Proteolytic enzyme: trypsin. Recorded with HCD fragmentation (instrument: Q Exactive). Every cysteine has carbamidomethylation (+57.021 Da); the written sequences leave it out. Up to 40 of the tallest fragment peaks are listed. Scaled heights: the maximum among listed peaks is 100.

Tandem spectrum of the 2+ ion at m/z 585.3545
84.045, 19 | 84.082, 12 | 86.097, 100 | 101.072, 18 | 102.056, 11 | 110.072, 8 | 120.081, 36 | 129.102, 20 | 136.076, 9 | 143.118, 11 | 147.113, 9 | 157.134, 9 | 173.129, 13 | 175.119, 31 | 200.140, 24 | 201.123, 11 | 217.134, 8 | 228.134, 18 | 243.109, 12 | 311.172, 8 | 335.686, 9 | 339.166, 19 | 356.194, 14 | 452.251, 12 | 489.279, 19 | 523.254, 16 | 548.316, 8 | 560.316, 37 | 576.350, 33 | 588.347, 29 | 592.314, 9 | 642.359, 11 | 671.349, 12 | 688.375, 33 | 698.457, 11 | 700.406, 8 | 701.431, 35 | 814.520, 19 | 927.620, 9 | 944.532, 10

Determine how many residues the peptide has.
11 amino acid residues.

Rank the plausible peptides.
- QNLLLVTAAAR | very high

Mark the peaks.
Imm-Q-NH3 84.045
Imm-L/I 86.097
a1 101.072
internal VT-CO 173.129
y1 175.119
internal NL-CO 200.140
internal VT 201.123
internal NL 228.134
b2 243.109
b3-NH3 339.166
b3 356.194
b4-NH3 452.251
y5 489.279
parent-H2O++ 576.350
y6 588.347
y7 701.431
y8 814.520

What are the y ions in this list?
y1, y5, y6, y7 and y8.